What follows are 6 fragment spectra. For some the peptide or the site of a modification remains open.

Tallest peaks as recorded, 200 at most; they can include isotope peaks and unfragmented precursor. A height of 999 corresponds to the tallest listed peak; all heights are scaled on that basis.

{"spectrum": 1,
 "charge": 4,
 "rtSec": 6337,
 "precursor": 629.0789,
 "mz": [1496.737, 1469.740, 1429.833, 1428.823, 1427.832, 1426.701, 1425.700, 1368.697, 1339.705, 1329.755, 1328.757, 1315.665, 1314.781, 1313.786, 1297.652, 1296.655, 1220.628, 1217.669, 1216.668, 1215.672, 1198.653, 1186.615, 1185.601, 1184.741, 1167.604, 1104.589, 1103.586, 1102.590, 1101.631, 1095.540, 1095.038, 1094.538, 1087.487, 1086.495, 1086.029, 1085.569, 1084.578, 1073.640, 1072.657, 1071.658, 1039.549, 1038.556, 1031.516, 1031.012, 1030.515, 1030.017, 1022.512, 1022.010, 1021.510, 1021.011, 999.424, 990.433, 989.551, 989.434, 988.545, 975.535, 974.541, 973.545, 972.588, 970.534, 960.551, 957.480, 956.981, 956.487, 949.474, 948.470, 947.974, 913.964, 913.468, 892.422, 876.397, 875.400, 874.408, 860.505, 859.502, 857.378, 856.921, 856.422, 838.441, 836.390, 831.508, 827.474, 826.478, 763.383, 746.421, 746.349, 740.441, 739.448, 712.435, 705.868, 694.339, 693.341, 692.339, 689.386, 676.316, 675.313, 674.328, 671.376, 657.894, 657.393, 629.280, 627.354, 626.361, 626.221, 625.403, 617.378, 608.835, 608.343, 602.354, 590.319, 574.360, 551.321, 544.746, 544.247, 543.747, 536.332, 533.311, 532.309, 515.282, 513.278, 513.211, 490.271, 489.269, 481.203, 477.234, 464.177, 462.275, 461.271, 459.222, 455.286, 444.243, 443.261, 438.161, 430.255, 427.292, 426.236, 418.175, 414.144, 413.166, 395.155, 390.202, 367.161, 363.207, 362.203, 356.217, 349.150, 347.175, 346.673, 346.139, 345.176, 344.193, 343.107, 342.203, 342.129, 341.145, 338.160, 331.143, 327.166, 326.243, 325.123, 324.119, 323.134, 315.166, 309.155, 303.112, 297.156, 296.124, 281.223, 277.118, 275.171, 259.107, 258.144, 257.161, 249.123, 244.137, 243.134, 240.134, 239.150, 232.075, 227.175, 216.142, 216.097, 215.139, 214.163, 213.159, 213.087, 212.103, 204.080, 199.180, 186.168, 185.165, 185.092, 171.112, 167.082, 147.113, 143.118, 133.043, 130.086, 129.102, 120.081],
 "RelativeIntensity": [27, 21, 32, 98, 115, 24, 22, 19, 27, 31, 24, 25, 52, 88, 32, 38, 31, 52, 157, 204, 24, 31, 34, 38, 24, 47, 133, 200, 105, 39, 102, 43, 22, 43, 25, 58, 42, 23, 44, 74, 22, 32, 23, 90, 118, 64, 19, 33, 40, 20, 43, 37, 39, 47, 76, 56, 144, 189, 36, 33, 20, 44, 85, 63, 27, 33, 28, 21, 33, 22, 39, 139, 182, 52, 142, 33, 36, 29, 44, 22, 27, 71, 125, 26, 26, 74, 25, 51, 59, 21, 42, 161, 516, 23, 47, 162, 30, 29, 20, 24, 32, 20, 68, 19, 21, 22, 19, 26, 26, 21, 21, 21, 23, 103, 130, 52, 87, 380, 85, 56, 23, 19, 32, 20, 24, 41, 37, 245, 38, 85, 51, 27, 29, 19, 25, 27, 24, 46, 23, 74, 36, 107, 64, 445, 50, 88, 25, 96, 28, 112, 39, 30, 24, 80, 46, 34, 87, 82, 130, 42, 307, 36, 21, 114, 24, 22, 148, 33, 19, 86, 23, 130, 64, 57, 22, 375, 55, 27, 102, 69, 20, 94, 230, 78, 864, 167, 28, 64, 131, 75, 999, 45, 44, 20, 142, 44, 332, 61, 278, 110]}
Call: VLIEFSLLRLENPDE[Dehydrated]AC[Carbamidomethyl]AVSQK - leaning, 65% / VLIEFSLLRLENPD[Dehydrated]EAC[Carbamidomethyl]AVSQK - doubtful, 25%
Explained peaks under the best match:
120.08  immonium F
129.10  y1-H2O
130.09  y1-NH3
133.04  immonium C(cam)
143.12  int AV-CO
147.11  y1
171.11  int AV
185.09  int PD-CO
185.17  a2
186.17  a2 isotope
199.18  int LI-CO
204.08  int AC[Carbamidomethyl]-CO
212.10  int NP
213.09  int PD
213.16  b2
214.16  b2 isotope
215.14  int IE-CO
216.10  int SQ
216.14  int IE-CO isotope
227.18  int LI
232.08  int AC[Carbamidomethyl]
243.13  int IE
244.14  int IE isotope
249.12  int EF-CO
257.16  y2-H2O
258.14  y2-NH3
259.11  int EF-H2O
275.17  y2
277.12  int EF
297.16  int VSQ-H2O
303.11  int AC[Carbamidomethyl]A
315.17  int VSQ
323.13  int ENP-H2O
324.12  int PDE[Dehydrated]
325.12  int PDE[Dehydrated] isotope
326.24  b3
331.14  int C[Carbamidomethyl]AV
338.16  y6-NH3 2+
341.15  int ENP
343.11  int E[Dehydrated]AC[Carbamidomethyl]
344.19  y3-H2O
345.18  y3-NH3
346.67  y6 2+
347.18  y6 2+ isotope
356.22  int LIE
362.20  y3
363.21  y3 isotope
390.20  int IEF
395.16  int PDE[Dehydrated]A
414.14  int E[Dehydrated]AC[Carbamidomethyl]A
418.18  int C[Carbamidomethyl]AVS
427.29  a4
438.16  int NPDE[Dehydrated]
443.26  y4-H2O
444.24  y4-NH3
455.29  b4
461.27  y4
462.28  y4 isotope
477.23  int IEFS
513.28  int RLEN
515.28  y5-NH3
532.31  y5
533.31  y5 isotope
536.33  b9 2+
543.75  y10 2+
544.25  y10 2+ isotope
544.75  y10 2+ 2nd isotope
574.36  a5
602.35  b5
626.22  int PDE[Dehydrated]AC[Carbamidomethyl]A
657.39  b11 2+
657.89  b11 2+ isotope
671.38  b6-H2O
674.33  y6-H2O
675.31  y6-NH3
676.32  y6-NH3 isotope
689.39  b6
692.34  y6
693.34  y6 isotope
694.34  y6 2nd isotope
746.35  y7-NH3
763.38  y7
838.44  precursor 3+
856.42  y15 2+
856.92  y15 2+ isotope
857.38  y8-NH3
874.41  y8
947.97  y17-NH3 2+
948.47  y17-NH3 2+ isotope
956.49  y17 2+
956.98  y17 2+ isotope
957.48  y17 2+ 2nd isotope
989.43  y9
990.43  y9 isotope
1021.01  y18-H2O 2+
1021.51  y18-NH3 2+
1022.01  y18-NH3 2+ isotope
1022.51  y18-NH3 2+ 2nd isotope
1030.02  y18 2+
1030.52  y18 2+ isotope
1031.01  y18 2+ 2nd isotope
1031.52  y18 2+ 3rd isotope
1071.66  b9
1072.66  b9 isotope
1086.03  y19-NH3 2+
1086.50  y10
1094.54  y19 2+
1095.04  y19 2+ isotope
1095.54  y19 2+ 2nd isotope
1184.74  b10
1313.79  b11
1314.78  b11 isotope
1427.83  b12
1428.82  b12 isotope
1429.83  b12 2nd isotope

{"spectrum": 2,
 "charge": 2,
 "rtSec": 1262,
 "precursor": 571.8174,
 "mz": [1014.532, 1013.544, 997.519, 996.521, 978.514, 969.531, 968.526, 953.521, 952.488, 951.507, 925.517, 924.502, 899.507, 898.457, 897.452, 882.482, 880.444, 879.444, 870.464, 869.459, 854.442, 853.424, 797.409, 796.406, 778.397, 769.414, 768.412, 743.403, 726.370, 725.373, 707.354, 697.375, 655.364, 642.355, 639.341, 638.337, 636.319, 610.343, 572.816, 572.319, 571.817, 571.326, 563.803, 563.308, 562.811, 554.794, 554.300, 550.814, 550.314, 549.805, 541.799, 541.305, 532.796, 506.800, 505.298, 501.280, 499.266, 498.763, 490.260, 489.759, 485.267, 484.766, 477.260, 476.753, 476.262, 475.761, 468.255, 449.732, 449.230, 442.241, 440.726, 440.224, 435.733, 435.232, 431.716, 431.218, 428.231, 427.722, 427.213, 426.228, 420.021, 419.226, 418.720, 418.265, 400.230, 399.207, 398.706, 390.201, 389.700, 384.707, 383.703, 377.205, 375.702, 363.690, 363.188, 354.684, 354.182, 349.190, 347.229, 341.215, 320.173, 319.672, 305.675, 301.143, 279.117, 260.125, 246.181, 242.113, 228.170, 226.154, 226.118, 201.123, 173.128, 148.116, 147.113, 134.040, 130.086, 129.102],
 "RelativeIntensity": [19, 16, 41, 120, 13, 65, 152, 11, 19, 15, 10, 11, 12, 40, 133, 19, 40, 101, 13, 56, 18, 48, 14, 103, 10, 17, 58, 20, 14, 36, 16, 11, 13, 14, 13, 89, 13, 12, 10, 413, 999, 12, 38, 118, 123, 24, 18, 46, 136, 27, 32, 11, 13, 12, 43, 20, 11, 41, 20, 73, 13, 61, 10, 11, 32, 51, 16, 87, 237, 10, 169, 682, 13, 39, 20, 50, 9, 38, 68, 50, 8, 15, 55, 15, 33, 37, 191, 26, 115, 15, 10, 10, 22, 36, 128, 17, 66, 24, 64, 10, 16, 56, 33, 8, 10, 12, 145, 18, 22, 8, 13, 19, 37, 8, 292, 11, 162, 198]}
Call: [Carbamyl]-SIRTHSATVK - fairly confident, 90%
Explained peaks:
129.10  y1-H2O
130.09  y1-NH3
147.11  y1
148.12  y1 isotope
173.13  int TV-CO
201.12  int TV
226.12  b2-H2O
228.17  y2-H2O
242.11  int SAT-H2O
246.18  y2
260.13  int SAT
319.67  b5 2+
320.17  b5 2+ isotope
347.23  y3
354.18  b6-H2O 2+
354.68  b6-H2O 2+ isotope
363.19  b6 2+
363.69  b6 2+ isotope
389.70  b7-H2O 2+
390.20  b7-H2O 2+ isotope
398.71  b7 2+
399.21  b7 2+ isotope
400.23  b3
418.27  y4
440.22  b8-H2O 2+
440.73  b8-H2O 2+ isotope
449.23  b8 2+
449.73  b8 2+ isotope
489.76  b9-H2O 2+
490.26  b9-H2O 2+ isotope
498.76  b9 2+
499.27  b9 2+ isotope
501.28  b4
505.30  y5
506.80  y9 2+
562.81  precursor-H2O 2+
563.31  precursor-H2O 2+ isotope
571.82  precursor 2+
572.32  precursor 2+ isotope
572.82  precursor 2+ 2nd isotope
610.34  a5
638.34  b5
639.34  b5 isotope
642.36  y6
697.38  a6
707.35  b6-H2O
725.37  b6
726.37  b6 isotope
743.40  y7
768.41  a7
769.41  a7 isotope
778.40  b7-H2O
796.41  b7
797.41  b7 isotope
869.46  a8
870.46  a8 isotope
879.44  b8-H2O
880.44  b8-H2O isotope
882.48  y8-NH3
897.45  b8
898.46  b8 isotope
899.51  y8
968.53  a9
969.53  a9 isotope
978.51  b9-H2O
996.52  b9
997.52  b9 isotope

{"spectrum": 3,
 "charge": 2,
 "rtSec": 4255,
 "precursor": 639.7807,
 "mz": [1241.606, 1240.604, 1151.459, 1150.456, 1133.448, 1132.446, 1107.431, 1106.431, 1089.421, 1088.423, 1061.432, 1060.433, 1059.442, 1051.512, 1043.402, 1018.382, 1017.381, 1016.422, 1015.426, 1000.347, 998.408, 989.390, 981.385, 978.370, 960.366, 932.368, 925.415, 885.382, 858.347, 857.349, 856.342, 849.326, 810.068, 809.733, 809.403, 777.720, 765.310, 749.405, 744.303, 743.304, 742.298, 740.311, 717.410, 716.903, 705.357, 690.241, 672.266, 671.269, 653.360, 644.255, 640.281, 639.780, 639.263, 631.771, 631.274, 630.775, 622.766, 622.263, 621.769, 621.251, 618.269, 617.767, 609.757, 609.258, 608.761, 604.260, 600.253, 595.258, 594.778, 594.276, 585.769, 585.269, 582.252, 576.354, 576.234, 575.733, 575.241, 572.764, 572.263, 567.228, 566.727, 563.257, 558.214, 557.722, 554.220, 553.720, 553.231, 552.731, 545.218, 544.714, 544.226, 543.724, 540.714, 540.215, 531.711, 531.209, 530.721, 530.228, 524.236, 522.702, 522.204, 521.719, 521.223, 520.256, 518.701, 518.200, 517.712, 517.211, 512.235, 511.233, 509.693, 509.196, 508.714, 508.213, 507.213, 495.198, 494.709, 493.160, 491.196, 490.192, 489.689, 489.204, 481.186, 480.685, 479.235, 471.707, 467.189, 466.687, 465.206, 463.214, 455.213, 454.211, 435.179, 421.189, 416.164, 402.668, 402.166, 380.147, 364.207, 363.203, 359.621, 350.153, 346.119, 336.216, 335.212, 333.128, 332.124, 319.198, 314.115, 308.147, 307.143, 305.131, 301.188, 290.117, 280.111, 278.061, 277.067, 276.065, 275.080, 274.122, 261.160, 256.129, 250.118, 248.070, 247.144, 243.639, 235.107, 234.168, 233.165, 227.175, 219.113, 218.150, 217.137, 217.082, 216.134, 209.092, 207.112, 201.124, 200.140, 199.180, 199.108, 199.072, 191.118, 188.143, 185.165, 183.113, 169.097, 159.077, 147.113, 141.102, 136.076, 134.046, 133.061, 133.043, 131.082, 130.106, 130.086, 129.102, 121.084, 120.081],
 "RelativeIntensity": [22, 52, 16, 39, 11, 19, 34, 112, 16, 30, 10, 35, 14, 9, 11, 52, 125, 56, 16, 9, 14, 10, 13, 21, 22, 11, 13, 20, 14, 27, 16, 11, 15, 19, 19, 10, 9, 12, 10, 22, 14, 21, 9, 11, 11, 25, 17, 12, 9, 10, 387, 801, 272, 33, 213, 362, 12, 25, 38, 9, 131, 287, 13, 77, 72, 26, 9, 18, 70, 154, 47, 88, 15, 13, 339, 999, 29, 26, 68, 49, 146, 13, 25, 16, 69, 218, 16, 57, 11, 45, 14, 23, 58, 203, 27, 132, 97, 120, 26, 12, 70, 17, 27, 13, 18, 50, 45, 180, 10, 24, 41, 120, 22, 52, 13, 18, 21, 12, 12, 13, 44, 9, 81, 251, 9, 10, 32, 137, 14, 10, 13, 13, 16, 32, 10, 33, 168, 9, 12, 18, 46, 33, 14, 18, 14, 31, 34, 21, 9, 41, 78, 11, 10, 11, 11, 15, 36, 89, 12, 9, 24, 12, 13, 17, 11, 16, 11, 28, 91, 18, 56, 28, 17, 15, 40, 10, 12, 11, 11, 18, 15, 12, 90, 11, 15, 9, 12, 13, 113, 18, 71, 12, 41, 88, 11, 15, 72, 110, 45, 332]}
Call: AFMAVC[Carbamidomethyl]IETAK plus a calcium ion in place of two protons (+37.947 Da), site not determined - leaning, 65%
Explained peaks:
120.08  immonium F
121.08  immonium F isotope
129.10  y1-H2O
130.09  y1-NH3
130.11  y1-H2O isotope
133.04  immonium C(cam)
134.05  immonium C(cam) isotope
147.11  y1
191.12  a2
200.14  y2-H2O
201.12  y2-NH3
218.15  y2
219.11  b2
301.19  y3-H2O
319.20  y3
350.15  b3
421.19  b4
465.21  y8 2+
520.26  b5
530.72  y9 2+
595.26  y10-H2O 2+
604.26  y10 2+
630.78  precursor-H2O 2+
631.27  precursor-H2O 2+ isotope
631.77  precursor-H2O 2+ 2nd isotope
639.78  precursor 2+
640.28  precursor 2+ isotope
932.37  a8
960.37  b8
1043.40  b9-H2O
1132.45  b10
1133.45  b10 isotope

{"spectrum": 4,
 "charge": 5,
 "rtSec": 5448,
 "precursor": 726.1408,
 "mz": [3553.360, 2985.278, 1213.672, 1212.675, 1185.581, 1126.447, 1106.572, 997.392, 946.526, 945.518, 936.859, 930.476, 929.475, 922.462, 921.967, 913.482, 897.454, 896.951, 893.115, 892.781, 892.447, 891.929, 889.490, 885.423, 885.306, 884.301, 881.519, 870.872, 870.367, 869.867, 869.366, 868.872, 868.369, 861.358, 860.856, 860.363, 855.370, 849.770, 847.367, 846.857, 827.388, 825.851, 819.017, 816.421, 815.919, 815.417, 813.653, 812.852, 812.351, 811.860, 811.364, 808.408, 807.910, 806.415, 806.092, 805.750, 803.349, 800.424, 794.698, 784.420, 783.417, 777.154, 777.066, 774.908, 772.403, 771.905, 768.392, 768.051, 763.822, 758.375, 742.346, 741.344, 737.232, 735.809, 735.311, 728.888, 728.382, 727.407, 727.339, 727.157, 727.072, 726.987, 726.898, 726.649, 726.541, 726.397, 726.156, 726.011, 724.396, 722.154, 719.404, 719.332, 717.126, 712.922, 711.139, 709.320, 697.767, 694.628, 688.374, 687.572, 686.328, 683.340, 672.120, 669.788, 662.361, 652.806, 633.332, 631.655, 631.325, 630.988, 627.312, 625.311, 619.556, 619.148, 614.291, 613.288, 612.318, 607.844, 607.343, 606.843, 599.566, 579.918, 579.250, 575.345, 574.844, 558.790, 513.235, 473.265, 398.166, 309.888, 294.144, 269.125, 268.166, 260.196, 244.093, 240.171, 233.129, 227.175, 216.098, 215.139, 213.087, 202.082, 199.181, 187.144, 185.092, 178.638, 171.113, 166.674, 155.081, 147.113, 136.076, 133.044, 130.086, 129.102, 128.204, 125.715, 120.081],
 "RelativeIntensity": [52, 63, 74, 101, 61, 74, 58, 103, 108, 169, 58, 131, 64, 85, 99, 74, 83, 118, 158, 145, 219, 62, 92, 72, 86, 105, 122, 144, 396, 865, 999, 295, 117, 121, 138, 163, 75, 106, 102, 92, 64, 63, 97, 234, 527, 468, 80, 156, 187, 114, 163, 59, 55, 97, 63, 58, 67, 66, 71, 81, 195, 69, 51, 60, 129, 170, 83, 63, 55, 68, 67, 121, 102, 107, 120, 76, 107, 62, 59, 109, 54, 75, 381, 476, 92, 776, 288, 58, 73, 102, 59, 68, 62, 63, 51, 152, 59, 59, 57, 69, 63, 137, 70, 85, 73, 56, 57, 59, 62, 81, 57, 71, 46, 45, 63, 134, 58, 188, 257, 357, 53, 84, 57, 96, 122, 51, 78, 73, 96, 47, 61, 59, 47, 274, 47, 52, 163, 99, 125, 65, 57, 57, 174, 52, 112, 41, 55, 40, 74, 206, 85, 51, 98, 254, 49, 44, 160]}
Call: DPQQEDFLQGRMPGNPYSSNEPGIGPLM[Oxidation]RDIK with an aluminium ion in place of three protons (+23.958 Da); the site is not settled - fairly confident, 85%
Explained peaks:
120.08  immonium F
129.10  y1-H2O
130.09  y1-NH3
136.08  immonium Y
147.11  y1
185.09  a2
213.09  b2
260.20  y2
268.17  int PGI
269.13  int PGN
398.17  int NEPG
473.27  y8 2+
574.84  y11-CH4SO 2+
575.35  y11-CH4SO 2+ isotope
606.84  y11 2+
607.34  y11 2+ isotope
607.84  y11 2+ 2nd isotope
662.36  y12-H2O 2+
669.79  b11 2+
728.38  y13 2+
728.89  y13 2+ isotope
735.31  b12 2+
735.81  b12 2+ isotope
737.23  b6
771.91  y14 2+
772.40  y14 2+ isotope
783.42  y15-CH4SO 2+
803.35  b14-H2O 2+
806.42  y15-H2O 2+
812.35  b14 2+
812.85  b14 2+ isotope
815.42  y15 2+
815.92  y15 2+ isotope
816.42  y15 2+ 2nd isotope
860.36  b15-H2O 2+
869.37  b15 2+
869.87  b15 2+ isotope
870.37  b15 2+ 2nd isotope
870.87  b15 2+ 3rd isotope
881.52  y8-CH4SO
884.30  b7
885.31  b7 isotope
896.95  y16 2+
897.45  y16 2+ isotope
945.52  y8
946.53  y8 isotope
997.39  b8
1212.68  y11
1213.67  y11 isotope

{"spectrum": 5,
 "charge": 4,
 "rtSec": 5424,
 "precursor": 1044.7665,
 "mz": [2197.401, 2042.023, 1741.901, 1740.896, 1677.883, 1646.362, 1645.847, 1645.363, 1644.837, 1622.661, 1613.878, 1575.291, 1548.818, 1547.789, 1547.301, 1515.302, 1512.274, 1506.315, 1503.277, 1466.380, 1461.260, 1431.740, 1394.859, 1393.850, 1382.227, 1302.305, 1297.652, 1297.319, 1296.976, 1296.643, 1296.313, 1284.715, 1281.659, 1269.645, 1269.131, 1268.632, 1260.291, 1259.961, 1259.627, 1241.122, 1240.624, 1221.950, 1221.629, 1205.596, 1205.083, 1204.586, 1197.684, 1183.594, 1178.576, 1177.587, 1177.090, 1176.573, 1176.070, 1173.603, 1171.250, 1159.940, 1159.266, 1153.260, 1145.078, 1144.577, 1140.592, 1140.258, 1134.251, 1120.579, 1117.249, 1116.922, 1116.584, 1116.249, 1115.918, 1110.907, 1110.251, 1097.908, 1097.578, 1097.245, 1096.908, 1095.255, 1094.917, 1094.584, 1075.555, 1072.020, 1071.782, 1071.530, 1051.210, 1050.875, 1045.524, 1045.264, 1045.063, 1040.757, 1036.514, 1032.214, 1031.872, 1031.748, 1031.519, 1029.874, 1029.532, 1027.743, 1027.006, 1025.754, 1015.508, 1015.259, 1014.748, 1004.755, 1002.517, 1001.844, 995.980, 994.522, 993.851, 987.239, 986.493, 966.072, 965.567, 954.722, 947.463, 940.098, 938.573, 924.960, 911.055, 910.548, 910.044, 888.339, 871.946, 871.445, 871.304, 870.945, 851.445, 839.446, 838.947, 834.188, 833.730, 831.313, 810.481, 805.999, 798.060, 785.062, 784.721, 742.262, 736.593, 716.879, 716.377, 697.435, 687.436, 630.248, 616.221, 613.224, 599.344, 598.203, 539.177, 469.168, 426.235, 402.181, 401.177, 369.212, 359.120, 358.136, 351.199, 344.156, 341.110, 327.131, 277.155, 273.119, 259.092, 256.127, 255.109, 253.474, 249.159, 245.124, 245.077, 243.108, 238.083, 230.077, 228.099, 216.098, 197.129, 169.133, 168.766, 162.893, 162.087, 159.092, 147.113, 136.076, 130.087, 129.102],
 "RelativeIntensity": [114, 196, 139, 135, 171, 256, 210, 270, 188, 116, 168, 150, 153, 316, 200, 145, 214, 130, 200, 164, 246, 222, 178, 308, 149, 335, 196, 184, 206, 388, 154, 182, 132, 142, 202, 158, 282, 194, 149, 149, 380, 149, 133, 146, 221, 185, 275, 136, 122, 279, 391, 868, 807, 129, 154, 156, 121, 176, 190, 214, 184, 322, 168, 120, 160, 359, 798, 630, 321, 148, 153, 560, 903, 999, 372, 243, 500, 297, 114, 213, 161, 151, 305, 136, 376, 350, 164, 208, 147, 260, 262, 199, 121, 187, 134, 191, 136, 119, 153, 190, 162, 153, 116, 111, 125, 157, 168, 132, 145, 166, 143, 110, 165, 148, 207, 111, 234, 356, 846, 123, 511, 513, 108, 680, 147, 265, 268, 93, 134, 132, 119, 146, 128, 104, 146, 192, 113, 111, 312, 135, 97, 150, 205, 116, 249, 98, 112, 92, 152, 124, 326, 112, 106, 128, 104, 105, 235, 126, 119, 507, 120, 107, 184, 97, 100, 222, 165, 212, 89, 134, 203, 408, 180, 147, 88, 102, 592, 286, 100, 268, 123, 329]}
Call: [Carbamidomethyl]-SQQNDEEPVATSQLLKPHTTSSPPDM[Oxidation]SPFFLRQYVK - doubtful, 35%
Explained peaks:
129.10  y1-H2O
130.09  y1-NH3
136.08  immonium Y
147.11  y1
245.12  a2
255.11  b2-H2O
273.12  b2
341.11  int NDE-H2O
358.14  int QND
359.12  int NDE
369.21  int PVAT
401.18  b3
402.18  b3 isotope
599.34  y9 2+
613.22  b5-NH3
630.25  b5
716.38  y11 2+
716.88  y11 2+ isotope
742.26  b6-NH3
838.95  y14-CH4SO 2+
839.45  y14-CH4SO 2+ isotope
870.95  y14 2+
871.30  b7-NH3
871.45  y14 2+ isotope
871.95  y14 2+ 2nd isotope
888.34  b7
1031.52  y27 3+
1096.91  y29 3+
1097.25  y29 3+ isotope
1097.58  y29 3+ 2nd isotope
1097.91  y29 3+ 3rd isotope
1176.07  y20 2+
1176.57  y20 2+ isotope
1197.68  y9
1284.72  y10
1431.74  y11
1644.84  y29 2+
1740.90  y14
1741.90  y14 isotope
2042.02  b18-H2O

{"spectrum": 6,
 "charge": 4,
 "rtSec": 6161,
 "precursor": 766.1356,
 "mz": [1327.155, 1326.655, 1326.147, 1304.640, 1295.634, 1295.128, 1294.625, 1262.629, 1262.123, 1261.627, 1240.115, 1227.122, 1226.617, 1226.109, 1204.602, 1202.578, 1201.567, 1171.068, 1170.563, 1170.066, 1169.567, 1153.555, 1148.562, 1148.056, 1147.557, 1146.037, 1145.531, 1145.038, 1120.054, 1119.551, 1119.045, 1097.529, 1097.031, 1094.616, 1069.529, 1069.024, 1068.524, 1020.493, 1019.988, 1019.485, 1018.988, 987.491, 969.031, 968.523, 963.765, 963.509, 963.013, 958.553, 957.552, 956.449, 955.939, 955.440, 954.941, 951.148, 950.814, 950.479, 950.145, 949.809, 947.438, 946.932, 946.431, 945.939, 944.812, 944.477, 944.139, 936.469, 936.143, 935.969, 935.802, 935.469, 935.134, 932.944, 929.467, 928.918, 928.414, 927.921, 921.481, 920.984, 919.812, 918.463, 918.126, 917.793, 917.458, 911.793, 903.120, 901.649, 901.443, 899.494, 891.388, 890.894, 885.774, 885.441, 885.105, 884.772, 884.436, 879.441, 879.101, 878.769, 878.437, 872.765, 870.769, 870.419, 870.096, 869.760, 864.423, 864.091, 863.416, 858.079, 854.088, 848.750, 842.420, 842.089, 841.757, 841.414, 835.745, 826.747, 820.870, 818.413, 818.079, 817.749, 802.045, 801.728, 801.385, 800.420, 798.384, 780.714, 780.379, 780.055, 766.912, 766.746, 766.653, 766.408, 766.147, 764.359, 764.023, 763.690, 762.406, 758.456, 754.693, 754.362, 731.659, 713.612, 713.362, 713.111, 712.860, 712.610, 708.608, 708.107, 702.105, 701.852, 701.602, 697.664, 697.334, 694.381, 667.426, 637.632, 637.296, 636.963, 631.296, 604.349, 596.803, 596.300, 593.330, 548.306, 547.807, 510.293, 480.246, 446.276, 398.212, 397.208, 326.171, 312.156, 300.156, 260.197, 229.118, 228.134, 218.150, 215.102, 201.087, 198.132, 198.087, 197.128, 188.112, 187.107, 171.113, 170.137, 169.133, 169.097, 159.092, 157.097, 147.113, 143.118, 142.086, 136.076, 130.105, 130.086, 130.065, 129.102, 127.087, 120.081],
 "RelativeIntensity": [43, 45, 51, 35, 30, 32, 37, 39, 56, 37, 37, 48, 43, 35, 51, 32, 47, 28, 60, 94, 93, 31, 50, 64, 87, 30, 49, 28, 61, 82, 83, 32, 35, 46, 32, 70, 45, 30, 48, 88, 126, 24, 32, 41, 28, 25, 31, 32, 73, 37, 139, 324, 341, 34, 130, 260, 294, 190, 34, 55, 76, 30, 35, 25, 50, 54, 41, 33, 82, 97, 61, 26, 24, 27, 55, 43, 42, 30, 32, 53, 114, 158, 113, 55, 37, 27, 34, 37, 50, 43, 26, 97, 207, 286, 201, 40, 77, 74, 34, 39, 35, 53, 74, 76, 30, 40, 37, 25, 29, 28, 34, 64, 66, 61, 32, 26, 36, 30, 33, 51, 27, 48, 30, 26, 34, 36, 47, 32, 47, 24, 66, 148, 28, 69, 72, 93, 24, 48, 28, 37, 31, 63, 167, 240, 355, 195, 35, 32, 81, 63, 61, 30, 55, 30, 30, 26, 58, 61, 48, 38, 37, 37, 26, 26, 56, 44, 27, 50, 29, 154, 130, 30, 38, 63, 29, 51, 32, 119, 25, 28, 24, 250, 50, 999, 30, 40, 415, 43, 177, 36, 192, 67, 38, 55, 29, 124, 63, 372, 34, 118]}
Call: DVPVEALTTVKPYC[Carbamidomethyl]NEIHAQAQLWLK, carrying a potassium ion in place of a proton (+37.956 Da) at an undetermined site - fairly confident, 90%
Explained peaks:
129.10  y1-H2O
130.09  y1-NH3
130.11  y1-H2O isotope
136.08  immonium Y
147.11  y1
159.09  immonium W
169.13  int VP-CO
170.14  int VP-CO isotope
187.11  a2
188.11  a2 isotope
197.13  int VP
198.13  int VP isotope
201.09  int EA
215.10  b2
229.12  int VE
260.20  y2
300.16  int VEA
312.16  b3
326.17  int PVE
397.21  int PVEA
398.21  int PVEA isotope
446.28  y3
510.29  int PVEAL
547.81  y9 2+
548.31  y9 2+ isotope
604.35  y10 2+
636.96  y15 3+
637.30  y15 3+ isotope
637.63  y15 3+ 2nd isotope
712.61  y24 4+
712.86  y24 4+ isotope
713.11  y24 4+ 2nd isotope
713.36  y24 4+ 3rd isotope
758.46  y6
780.06  y19 3+
817.75  y20 3+
818.08  y20 3+ isotope
818.41  y20 3+ 2nd isotope
841.41  y21 3+
872.77  b23 3+
884.44  y22 3+
884.77  y22 3+ isotope
885.11  y22 3+ 2nd isotope
885.44  y22 3+ 3rd isotope
917.46  y23 3+
917.79  y23 3+ isotope
918.13  y23 3+ 2nd isotope
918.46  y23 3+ 3rd isotope
927.92  b16 2+
928.41  b16 2+ isotope
928.92  b16 2+ 2nd isotope
945.94  y15-H2O 2+
946.43  y15-NH3 2+
946.93  y15-NH3 2+ isotope
947.44  y15-NH3 2+ 2nd isotope
949.81  y24 3+
950.15  y24 3+ isotope
950.48  y24 3+ 2nd isotope
950.81  y24 3+ 3rd isotope
954.94  y15 2+
955.44  y15 2+ isotope
955.94  y15 2+ 2nd isotope
956.45  y15 2+ 3rd isotope
957.55  y8
958.55  y8 isotope
1018.99  y16 2+
1019.49  y16 2+ isotope
1019.99  y16 2+ 2nd isotope
1020.49  y16 2+ 3rd isotope
1068.52  y17 2+
1069.02  y17 2+ isotope
1069.53  y17 2+ 2nd isotope
1094.62  y9
1119.05  y18 2+
1119.55  y18 2+ isotope
1120.05  y18 2+ 2nd isotope
1169.57  y19 2+
1170.07  y19 2+ isotope
1170.56  y19 2+ 2nd isotope
1171.07  y19 2+ 3rd isotope
1226.11  y20 2+
1226.62  y20 2+ isotope
1227.12  y20 2+ 2nd isotope
1261.63  y21 2+
1262.12  y21 2+ isotope
1262.63  y21 2+ 2nd isotope
1326.15  y22 2+
1326.66  y22 2+ isotope
1327.16  y22 2+ 2nd isotope

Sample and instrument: The peptides come from proteins digested with trypsin. Instrument = Orbitrap Exploris 480; fragmentation = HCD.